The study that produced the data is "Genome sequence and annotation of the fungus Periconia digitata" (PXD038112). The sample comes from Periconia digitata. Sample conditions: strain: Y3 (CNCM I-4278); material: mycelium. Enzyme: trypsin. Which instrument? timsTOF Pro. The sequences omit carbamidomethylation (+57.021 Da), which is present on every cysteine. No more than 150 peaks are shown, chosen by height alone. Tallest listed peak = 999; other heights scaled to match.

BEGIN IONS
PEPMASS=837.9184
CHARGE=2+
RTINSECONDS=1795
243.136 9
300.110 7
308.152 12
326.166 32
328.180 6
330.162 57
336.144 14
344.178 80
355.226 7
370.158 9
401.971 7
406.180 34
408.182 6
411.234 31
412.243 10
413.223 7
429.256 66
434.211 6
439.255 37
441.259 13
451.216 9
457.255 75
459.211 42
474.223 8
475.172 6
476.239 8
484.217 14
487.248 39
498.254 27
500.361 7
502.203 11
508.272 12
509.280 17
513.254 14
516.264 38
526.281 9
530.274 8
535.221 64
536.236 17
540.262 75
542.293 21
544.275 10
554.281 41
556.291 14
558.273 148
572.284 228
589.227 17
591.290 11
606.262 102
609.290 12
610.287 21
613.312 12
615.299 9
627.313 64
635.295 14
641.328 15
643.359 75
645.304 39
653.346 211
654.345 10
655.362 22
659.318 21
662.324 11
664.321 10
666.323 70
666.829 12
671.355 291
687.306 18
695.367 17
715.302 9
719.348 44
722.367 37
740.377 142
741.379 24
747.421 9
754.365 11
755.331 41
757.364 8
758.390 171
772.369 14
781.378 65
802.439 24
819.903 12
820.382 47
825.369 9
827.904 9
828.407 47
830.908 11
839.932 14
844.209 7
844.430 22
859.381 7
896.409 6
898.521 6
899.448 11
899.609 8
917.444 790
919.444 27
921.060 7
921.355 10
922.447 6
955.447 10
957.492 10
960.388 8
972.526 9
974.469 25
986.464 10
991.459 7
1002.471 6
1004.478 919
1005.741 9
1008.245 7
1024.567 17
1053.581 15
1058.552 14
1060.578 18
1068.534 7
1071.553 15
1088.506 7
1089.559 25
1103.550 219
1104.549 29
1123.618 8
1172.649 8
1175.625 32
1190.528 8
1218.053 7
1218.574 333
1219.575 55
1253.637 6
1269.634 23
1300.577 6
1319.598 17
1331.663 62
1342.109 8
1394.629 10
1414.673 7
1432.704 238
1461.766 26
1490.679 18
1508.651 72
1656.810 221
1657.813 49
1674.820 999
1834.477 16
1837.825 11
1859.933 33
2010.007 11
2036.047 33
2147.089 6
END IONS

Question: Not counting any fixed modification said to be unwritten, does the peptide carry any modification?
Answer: No, none to report.

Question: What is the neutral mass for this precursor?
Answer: Neutral mass: 1673.822 Da; formula: (m/z − 1.00728) × 2.

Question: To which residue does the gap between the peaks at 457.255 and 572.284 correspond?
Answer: It works out to 115.029, which fits aspartate (D) (residue mass 115.027).

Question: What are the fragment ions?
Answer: 406.180 [y3]; 535.221 [y4]; 606.262 [y5]; 719.348 [y6]; 820.382 [y7]; 917.444 [y8]; 1004.478 [y9]; 1103.550 [y10]; 1218.574 [y11]; 1331.663 [y12]; 666.323 [y12^2]; 1432.704 [y13]; 781.378 [y14^2]; 243.136 [b2]; 344.178 [b3]; 457.255 [b4]; 572.284 [b5]; 671.355 [b6]; 758.390 [b7]; 1269.634 [b12]; 589.227 [y5-NH3]; 899.448 [y8-H2O]; 986.464 [y9-H2O]; 1414.673 [y13-H2O]; 772.369 [y14-H2O^2]; 326.166 [b3-H2O]; 439.255 [b4-H2O]; 554.281 [b5-H2O]; 653.346 [b6-H2O]; 740.377 [b7-H2O]; 643.359 [a6]; 1674.820 [precursor]; 330.162 [internal-TID]; 654.345 [b6-H2O iso1]; 666.829 [y12^2 iso1]; 741.379 [b7-H2O iso1]; 1104.549 [y10 iso1]; 1219.575 [y11 iso1]

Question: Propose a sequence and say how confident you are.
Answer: IETIDVSPTLAEACR
Confidence: 0.99